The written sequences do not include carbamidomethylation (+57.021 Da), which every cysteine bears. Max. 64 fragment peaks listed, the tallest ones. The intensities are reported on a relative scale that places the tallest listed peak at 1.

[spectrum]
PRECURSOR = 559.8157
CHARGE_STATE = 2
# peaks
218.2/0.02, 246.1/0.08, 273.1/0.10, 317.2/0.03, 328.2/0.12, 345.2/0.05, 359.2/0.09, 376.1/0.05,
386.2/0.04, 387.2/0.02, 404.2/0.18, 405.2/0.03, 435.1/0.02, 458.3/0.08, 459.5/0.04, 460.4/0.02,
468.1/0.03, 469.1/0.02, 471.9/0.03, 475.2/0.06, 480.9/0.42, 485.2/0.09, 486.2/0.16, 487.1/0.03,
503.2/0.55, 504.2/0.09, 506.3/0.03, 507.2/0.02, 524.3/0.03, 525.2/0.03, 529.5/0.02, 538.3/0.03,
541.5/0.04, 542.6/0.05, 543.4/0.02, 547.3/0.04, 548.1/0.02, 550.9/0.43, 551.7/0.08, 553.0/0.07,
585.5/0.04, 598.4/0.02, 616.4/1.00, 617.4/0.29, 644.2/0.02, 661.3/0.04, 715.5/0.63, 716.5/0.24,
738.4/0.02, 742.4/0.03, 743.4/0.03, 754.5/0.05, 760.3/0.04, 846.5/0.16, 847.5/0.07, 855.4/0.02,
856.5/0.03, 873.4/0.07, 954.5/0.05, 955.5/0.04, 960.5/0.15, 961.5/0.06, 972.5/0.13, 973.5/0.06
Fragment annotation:
246.1,y2 +VK
359.2,y3 +I
458.3,y4 +V
616.4,y6 +GT
715.5,y7 +V
846.5,y8 +M
960.5,y9 +N
480.9,y9²⁺
273.1,b3 +SAN
404.2,b4 +M
503.2,b5 +V
661.3,b7 +GT
760.3,b8 +V
873.4,b9 +I
972.5,b10 +V
598.4,y6-H2O
386.2,b4-H2O
485.2,b5-H2O
486.2,b5-NH3
644.2,b7-NH3
742.4,b8-H2O
855.4,b9-H2O
856.5,b9-NH3
954.5,b10-H2O
376.1,a4
475.2,a5
550.9,p-H2O²⁺
405.2,b4 isotope
487.1,b5-NH3 isotope
504.2,b5 isotope
617.4,y6 isotope
716.5,y7 isotope
847.5,y8 isotope
961.5,y9 isotope
973.5,b10 isotope
ID: SANMVGTVIVK (99%)
Elemental formula: C48H87N13O15S
Error: +0.3 ppm
Bonds covered: 8 of 10
Neutral mass: 1117.617 Da
Residues whose order the peaks leave open: S1-A2, G6-T7

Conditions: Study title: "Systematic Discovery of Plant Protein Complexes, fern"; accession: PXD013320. Species of origin: Ceratopteris richardii. The sample: run type: fraction series; material: frond extract; extract: native extract, size exclusion chromatography. Proteins were cut into peptides with trypsin. Acquisition was done on Orbitrap Fusion. Fragment tolerance: 0.5 m/z.